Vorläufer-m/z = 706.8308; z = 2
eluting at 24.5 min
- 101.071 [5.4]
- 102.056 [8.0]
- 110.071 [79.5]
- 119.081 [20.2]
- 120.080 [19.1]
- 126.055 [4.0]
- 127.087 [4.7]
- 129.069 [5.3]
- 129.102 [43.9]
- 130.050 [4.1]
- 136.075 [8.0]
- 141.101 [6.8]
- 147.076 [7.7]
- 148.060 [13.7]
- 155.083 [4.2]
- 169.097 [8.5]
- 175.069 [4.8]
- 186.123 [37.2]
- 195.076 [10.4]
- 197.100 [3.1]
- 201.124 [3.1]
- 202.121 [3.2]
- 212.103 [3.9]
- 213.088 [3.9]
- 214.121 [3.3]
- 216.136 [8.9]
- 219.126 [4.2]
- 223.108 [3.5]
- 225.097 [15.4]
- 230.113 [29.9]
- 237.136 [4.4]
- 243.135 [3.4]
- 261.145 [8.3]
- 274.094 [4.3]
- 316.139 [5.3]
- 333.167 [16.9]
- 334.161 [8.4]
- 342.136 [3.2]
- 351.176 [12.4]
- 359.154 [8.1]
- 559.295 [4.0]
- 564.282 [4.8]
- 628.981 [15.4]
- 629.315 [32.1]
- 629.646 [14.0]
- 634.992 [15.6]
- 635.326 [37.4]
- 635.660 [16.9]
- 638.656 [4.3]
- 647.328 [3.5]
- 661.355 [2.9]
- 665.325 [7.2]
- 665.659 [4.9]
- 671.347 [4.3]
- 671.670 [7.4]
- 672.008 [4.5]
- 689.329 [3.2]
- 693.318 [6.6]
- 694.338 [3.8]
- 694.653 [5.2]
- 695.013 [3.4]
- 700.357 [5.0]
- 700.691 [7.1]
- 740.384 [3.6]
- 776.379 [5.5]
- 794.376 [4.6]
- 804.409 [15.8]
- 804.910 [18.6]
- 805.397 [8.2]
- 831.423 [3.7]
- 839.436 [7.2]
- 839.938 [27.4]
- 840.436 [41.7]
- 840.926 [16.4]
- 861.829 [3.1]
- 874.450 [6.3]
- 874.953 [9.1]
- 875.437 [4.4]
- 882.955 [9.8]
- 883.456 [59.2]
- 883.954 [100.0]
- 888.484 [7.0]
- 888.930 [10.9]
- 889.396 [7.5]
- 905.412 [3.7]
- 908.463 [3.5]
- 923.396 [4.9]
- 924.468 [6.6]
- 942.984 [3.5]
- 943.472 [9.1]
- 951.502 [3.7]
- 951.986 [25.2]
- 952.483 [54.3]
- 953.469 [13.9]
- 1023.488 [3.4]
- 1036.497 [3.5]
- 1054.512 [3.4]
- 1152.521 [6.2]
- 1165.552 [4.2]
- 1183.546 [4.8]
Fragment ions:
m/z 148.060: y1 +E
m/z 261.145: y2 +L
m/z 953.469: y8
m/z 1054.512: y9 +T
m/z 1183.546: y10 +E
m/z 230.113: b2 +TQ
m/z 359.154: b3 +E
m/z 1023.488: b9
m/z 1152.521: b10 +E
m/z 130.050: y1-H2O
m/z 243.135: y2-H2O
m/z 1036.497: y9-H2O
m/z 1165.552: y10-H2O
m/z 212.103: b2-H2O
m/z 213.088: b2-NH3
m/z 342.136: b3-NH3
m/z 202.121: a2
m/z 101.071: imm Q
m/z 102.056: imm E
m/z 110.071: imm H
Best candidate: TQETPSHLEELE, 99%
PTMs: none | Matched intensity: 18% | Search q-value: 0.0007 | Protein match: Tandem C2 domains nuclear protein (TC2N, Q8N9U0) | Protein positions: 89-100 | Species: Homo sapiens | Observed mass: 1411.647 Da | Residues the ladder does not order: T1-Q2, P5-E9

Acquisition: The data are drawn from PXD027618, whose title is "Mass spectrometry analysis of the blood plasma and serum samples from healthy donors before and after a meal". This one is from Homo sapiens. Healthy donors gave serum before a meal and 3, 5, 7 and 9 h after a meal to follow how microbiota-derived (non-human) peptides in the bloodstream change over time after food intake. Serum peptidomes were searched against a combined human and human-microbiota protein database. The sample: material: blood serum; clinical group: healthy; extract: endogenous peptides (below 10 kDa ultrafiltrate, C18 desalted). Was there a digestion step? No, the peptides were measured without protease treatment. The measurements were made on Q Exactive HF.